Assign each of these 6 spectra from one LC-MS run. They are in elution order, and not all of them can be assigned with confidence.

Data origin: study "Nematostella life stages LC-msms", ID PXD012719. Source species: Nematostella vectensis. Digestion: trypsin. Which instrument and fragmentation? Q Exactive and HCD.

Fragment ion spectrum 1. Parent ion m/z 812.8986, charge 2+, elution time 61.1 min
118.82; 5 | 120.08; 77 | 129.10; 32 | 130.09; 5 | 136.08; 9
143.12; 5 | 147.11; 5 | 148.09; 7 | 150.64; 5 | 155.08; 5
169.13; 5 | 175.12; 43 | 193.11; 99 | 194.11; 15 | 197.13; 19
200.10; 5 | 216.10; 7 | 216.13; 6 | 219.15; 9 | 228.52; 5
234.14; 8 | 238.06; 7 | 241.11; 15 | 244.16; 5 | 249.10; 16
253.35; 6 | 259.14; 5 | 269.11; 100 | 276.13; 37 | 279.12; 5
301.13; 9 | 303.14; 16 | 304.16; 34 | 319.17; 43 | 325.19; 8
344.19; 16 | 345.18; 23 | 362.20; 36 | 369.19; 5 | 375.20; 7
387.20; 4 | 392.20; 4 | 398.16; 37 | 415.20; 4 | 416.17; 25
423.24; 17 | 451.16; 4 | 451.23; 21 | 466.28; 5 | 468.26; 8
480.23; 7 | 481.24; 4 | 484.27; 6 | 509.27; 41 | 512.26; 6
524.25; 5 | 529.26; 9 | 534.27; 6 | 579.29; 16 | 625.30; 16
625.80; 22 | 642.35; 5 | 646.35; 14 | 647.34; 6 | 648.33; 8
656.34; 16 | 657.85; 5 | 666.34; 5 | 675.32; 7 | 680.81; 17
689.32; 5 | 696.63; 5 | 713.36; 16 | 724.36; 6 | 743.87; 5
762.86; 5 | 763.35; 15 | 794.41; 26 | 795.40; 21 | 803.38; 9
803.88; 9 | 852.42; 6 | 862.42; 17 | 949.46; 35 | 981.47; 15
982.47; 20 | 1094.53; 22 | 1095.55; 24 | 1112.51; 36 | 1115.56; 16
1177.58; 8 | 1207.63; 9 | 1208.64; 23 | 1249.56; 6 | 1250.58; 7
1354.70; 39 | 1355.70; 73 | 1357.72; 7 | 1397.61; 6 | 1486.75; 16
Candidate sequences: {"VFQHYSTDVIDSGR with an M+1 precursor": "strong, 90%"}
PTMs: none; Formula: C71H106N20O24; Monoisotopic mass: 1622.7689 Da; Organism: Nematostella vectensis; Neutral mass: 1623.783 Da (M+1 peak)
Ion assignments: 120.08 [imm(F)], 136.08 [imm(Y)], 175.12 [y1], 219.15 [a2], 319.17 [y3], 375.20 [b3], 484.27 [a4], 512.26 [b4], 625.30 [y11²⁺], 625.80 [y11²⁺ M+1], 646.35 [y6], 675.32 [b5], 680.81 [y12-NH3²⁺], 689.32 [y12²⁺], 762.86 [y13²⁺], 803.38 [parent-H2O²⁺], 803.88 [parent-NH3²⁺], 862.42 [y8], 949.46 [y9], 1112.51 [y10], 1249.56 [y11], 1250.58 [y11 M+1]

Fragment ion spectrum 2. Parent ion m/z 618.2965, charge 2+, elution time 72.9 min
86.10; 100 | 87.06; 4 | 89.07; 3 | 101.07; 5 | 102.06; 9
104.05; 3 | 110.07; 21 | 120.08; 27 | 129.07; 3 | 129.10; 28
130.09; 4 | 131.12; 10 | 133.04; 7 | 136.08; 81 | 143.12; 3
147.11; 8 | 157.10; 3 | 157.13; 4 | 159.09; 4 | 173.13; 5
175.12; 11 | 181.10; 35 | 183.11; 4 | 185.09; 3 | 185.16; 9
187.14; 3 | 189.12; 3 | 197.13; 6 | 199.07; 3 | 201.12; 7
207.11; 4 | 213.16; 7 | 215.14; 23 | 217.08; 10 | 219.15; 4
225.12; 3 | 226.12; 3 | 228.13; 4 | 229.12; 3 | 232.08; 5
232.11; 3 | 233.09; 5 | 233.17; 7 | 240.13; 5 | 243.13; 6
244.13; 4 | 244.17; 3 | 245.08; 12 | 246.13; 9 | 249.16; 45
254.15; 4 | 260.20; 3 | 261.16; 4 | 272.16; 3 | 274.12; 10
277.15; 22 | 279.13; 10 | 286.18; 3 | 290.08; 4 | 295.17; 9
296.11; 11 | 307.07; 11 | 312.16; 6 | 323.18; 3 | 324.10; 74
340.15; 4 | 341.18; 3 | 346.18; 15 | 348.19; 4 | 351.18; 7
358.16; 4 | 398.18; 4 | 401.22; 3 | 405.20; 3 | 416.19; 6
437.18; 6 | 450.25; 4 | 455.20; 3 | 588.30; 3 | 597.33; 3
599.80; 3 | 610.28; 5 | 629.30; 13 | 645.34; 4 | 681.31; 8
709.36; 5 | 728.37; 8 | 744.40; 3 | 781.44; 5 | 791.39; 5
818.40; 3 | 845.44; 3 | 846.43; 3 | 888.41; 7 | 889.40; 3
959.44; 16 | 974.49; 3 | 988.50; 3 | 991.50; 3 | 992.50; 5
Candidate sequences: {"YLAC[+57.0215]VGGVHPY": "moderate, 75%"}
Neutral mass: 1234.578 Da
Ion assignments: 86.10 [imm(L/I)], 110.07 [imm(H)], 133.04 [imm(C(cam))], 136.08 [imm(Y)], 249.16 [a2], 277.15 [b2], 279.13 [y2], 348.19 [b3], 351.18 [GGVH internal], 416.19 [y3], 629.30 [y6], 728.37 [y7], 888.41 [y8], 959.44 [y9]

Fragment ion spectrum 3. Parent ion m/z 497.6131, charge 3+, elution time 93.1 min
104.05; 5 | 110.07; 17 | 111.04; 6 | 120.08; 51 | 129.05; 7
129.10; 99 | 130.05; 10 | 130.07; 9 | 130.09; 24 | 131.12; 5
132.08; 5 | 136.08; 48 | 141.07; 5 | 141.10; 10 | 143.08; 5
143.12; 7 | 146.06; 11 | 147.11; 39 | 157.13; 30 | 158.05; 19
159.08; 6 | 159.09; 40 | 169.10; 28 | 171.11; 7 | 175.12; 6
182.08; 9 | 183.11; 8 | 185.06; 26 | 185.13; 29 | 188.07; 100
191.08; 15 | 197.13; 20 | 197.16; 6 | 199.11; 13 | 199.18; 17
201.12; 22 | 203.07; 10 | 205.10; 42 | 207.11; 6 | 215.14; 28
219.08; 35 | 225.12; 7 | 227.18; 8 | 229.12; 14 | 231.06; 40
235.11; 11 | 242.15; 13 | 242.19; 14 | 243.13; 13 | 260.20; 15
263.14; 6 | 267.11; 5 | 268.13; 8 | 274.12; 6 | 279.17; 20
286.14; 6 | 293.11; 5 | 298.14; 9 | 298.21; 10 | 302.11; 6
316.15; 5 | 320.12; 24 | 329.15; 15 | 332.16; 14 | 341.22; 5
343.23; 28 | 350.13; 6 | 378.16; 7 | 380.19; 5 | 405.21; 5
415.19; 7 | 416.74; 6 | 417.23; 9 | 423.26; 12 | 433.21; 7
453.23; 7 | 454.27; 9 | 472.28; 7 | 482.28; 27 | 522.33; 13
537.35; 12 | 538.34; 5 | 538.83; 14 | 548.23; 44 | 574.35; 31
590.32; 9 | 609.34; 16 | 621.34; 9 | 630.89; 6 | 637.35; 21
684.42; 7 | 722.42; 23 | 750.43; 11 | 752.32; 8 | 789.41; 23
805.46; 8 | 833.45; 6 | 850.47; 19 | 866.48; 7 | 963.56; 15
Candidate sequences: {"N[+0.9840]DIALLQLHEPVK": "very strong, 98%"}
PTMs: deamidation on N1; Formula: C67H111N17O21; Monoisotopic mass: 1489.8140 Da; Precursor error: +2.3 ppm; Organism: Nematostella vectensis; Neutral mass: 1489.817 Da
Ion assignments: 110.07 [imm(H)], 129.10 [y1-H2O], 130.09 [y1-NH3], 147.11 [y1], 203.07 [a2], 231.06 [b2], 298.21 [IAL internal], 316.15 [a3], 343.23 [y3], 380.19 [LHE internal], 416.74 [y7-H2O²⁺], 417.23 [y7-NH3²⁺], 472.28 [y4], 482.28 [y8²⁺], 538.83 [y9²⁺], 574.35 [y10²⁺], 609.34 [y5], 630.89 [y11²⁺], 722.42 [y6], 833.45 [y7-NH3], 850.47 [y7], 963.56 [y8]

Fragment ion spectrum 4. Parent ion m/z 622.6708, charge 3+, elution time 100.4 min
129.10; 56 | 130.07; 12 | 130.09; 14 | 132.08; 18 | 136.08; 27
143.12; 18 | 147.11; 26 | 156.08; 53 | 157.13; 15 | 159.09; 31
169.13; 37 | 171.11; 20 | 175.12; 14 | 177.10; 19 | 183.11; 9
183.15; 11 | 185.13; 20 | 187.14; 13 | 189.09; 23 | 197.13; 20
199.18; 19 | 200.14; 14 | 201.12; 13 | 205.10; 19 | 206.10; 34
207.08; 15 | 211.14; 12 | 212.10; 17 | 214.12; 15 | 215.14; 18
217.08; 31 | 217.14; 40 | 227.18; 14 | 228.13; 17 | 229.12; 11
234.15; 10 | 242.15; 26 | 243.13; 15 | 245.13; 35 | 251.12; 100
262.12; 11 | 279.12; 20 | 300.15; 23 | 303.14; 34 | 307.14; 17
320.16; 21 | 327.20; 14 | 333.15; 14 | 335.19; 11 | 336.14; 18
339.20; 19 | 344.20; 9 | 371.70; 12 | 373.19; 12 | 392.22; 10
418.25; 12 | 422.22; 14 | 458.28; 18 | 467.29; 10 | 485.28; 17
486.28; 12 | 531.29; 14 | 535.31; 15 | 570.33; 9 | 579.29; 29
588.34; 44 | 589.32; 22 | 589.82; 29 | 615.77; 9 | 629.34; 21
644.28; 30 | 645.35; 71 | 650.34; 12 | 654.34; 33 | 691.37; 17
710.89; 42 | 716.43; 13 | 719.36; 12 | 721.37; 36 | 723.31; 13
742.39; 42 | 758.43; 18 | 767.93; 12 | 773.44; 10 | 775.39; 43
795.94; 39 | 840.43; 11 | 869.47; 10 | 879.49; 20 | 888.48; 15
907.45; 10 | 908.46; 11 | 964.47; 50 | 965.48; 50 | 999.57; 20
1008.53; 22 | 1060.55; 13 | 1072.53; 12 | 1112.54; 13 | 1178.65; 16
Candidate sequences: {"AGFGLLEGLEYKPVGTSK": "very strong, 99%"}
PTMs: none; Formula: C86H136N20O26; Monoisotopic mass: 1864.9935 Da; Precursor error: -1.5 ppm; Organism: Nematostella vectensis; Neutral mass: 1864.991 Da
Ion assignments: 129.10 [y1-H2O], 130.09 [y1-NH3], 136.08 [imm(Y)], 147.11 [y1], 159.09 [y3-H2O²⁺], 234.15 [y2], 262.12 [GFG internal], 300.15 [LEG internal], 333.15 [b4], 335.19 [y3], 392.22 [y4], 570.33 [y6-H2O], 588.34 [y6], 589.82 [y11²⁺], 645.35 [y12-H2O²⁺], 654.34 [y12²⁺], 710.89 [y13²⁺], 716.43 [y7], 758.43 [y14-H2O²⁺], 795.94 [y15²⁺], 869.47 [y16²⁺], 879.49 [y8], 1008.53 [y9], 1178.65 [y11]

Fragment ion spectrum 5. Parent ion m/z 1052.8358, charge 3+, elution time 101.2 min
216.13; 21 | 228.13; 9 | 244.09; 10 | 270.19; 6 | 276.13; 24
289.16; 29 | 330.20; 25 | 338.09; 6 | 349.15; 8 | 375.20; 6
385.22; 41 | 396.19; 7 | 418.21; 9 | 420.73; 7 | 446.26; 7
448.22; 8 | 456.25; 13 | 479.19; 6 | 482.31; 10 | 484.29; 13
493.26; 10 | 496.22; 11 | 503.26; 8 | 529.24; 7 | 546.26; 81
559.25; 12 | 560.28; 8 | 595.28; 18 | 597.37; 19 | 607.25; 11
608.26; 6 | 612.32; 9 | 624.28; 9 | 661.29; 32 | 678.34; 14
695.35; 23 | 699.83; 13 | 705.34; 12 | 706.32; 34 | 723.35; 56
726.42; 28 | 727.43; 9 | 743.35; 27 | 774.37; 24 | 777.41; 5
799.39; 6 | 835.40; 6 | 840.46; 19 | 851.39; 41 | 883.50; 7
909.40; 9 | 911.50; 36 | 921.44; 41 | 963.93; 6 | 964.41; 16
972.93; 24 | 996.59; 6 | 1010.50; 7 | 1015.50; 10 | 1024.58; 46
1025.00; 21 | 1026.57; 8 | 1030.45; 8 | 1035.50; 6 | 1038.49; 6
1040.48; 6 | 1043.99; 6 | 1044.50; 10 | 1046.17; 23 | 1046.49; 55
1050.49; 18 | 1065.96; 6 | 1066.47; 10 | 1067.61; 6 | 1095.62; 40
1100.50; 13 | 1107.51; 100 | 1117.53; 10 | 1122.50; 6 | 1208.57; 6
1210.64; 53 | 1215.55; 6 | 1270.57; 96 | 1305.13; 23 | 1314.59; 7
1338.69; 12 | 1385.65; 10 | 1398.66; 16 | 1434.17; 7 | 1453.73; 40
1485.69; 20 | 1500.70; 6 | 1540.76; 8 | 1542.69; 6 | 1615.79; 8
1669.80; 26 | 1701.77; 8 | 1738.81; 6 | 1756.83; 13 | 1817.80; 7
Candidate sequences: not identified
Neutral mass: 3155.486 Da

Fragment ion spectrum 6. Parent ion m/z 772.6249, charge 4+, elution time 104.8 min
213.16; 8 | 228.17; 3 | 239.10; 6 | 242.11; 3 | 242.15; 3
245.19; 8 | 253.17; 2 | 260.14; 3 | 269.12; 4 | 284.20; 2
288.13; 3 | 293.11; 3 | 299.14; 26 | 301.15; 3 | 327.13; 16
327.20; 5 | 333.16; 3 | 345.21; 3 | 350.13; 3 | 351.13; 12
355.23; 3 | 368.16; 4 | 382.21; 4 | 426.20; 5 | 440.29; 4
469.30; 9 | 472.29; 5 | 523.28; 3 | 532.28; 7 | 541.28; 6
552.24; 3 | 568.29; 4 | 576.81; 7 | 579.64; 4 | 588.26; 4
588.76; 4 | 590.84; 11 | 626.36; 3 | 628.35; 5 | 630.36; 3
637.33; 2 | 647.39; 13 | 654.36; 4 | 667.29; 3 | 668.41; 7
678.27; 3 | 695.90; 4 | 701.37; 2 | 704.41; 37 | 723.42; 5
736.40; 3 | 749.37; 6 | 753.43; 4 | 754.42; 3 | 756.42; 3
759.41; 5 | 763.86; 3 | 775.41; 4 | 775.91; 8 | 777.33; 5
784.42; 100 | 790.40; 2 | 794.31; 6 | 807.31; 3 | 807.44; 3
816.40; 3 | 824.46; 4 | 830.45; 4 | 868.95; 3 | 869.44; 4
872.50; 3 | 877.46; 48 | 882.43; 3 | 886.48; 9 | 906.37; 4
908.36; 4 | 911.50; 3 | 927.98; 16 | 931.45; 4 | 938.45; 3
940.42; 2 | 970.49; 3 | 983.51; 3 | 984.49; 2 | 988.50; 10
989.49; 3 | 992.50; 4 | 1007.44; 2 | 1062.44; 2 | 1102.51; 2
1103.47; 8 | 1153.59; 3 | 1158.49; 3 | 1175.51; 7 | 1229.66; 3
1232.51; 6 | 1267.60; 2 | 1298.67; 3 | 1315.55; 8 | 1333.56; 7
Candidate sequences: {"YYVKFDDGDETWC[+57.0215]NLNEIRPVPLSR with an M+1 precursor": "very strong, 99%"}
PTMs: carbamidomethylation on C13; Formula: C138H204N36O43S; Monoisotopic mass: 3085.4604 Da; Organism: Nematostella vectensis; Neutral mass: 3086.470 Da (M+1 peak)
Ion assignments: 228.17 [VK internal], 260.14 [TW-CO internal], 288.13 [TW internal], 299.14 [a2], 327.13 [b2], 426.20 [b3], 469.30 [y8²⁺], 472.29 [y4], 523.28 [y13³⁺], 590.84 [y10²⁺], 647.39 [y11²⁺], 667.29 [b11²⁺], 668.41 [y6], 695.90 [y12-NH3²⁺], 701.37 [b5], 704.41 [y12²⁺], 775.41 [y13-H2O²⁺], 775.91 [y13-NH3²⁺], 784.42 [y13²⁺], 816.40 [b6], 868.95 [y14-NH3²⁺], 877.46 [y14²⁺], 927.98 [y15²⁺], 983.51 [y16-H2O²⁺], 992.50 [y16²⁺], 1103.47 [b9], 1232.51 [b10], 1315.55 [b11-H2O], 1333.56 [b11]